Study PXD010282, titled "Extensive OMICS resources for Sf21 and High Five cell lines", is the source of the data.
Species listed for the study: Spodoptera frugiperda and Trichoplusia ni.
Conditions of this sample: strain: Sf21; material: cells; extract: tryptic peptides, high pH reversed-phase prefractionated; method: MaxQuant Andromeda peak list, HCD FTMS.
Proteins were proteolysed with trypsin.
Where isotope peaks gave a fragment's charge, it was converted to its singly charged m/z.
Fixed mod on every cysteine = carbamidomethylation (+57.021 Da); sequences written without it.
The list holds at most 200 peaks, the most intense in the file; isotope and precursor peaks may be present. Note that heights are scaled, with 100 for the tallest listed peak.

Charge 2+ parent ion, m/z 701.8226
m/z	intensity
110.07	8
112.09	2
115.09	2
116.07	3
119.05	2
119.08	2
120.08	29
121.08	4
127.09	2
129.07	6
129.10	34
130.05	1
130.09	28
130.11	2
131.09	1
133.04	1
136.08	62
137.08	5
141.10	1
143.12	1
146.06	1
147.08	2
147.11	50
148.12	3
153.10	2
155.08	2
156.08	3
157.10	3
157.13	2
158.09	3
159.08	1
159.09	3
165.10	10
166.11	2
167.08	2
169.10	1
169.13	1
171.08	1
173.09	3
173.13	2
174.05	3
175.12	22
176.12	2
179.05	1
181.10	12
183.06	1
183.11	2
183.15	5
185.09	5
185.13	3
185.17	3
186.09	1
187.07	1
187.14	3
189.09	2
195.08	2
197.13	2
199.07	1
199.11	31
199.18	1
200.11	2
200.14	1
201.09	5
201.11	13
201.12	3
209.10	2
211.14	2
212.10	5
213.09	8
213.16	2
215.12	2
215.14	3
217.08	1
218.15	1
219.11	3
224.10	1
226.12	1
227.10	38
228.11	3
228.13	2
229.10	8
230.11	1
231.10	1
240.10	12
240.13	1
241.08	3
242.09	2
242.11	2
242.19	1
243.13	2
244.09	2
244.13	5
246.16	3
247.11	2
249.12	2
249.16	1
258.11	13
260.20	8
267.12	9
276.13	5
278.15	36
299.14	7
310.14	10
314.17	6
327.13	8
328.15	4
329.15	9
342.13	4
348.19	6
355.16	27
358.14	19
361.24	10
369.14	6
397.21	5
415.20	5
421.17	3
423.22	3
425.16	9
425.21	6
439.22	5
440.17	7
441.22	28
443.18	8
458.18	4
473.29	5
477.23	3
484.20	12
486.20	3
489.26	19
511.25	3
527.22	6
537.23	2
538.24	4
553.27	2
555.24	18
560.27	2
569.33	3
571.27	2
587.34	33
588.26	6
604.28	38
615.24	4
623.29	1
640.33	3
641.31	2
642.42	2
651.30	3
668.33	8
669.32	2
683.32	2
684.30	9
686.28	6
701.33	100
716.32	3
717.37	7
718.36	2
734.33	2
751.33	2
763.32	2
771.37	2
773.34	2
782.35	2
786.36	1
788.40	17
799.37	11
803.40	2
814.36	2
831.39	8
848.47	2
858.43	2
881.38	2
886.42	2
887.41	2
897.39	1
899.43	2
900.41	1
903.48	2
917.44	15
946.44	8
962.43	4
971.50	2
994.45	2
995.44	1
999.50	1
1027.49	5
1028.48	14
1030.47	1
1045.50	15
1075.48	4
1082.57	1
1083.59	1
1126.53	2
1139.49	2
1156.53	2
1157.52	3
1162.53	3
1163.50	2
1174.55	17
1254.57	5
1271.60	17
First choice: MPEQEAIYYMK
Conf.: 0.99
Other possibilities: -
Molecular formula: C63H95N13O19S2 | Bonds covered: 10 of 10 | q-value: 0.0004
Fragment annotation: 147.11 y1 | 278.15 y2 | 441.22 y3 | 604.28 y4 | 717.37 y5 | 788.40 y6 | 917.44 y7 | 1045.50 y8 | 1174.55 y9 | 1271.60 y10 | 229.10 b2 | 358.14 b3 | 486.20 b4 | 615.24 b5 | 686.28 b6 | 799.37 b7 | 962.43 b8 | 129.10 y1-H2O | 130.09 y1-NH3 | 771.37 y6-NH3 | 899.43 y7-H2O | 1027.49 y8-H2O | 1028.48 y8-NH3 | 1156.53 y9-H2O | 1157.52 y9-NH3 | 1254.57 y10-NH3 | 201.11 a2 | 157.13 int(AI-CO) | 173.09 int(EA-CO) | 185.13 int(AI) | 199.11 int(PE-CO) | 201.09 int(EA) | 227.10 int(PE) | 230.11 int(EQ-CO) | 240.10 int(EQ-H2O) | 258.11 int(EQ) | 299.14 int(YY-CO) | 314.17 int(EAI) | 327.13 int(YY) | 329.15 int(QEA) | 348.19 int(AIY) | 355.16 int(PEQ) | 477.23 int(EAIY) | 484.20 int(PEQE) | 511.25 int(AIYY) | 555.24 int(PEQEA) | 668.33 int(PEQEAI) | 136.08 Y immonium | 130.11 y1-H2O isotope | 131.09 y1-NH3 isotope | 137.08 Y immonium isotope | 148.12 y1 isotope | 200.11 int(PE-CO) isotope | 228.11 int(PE) isotope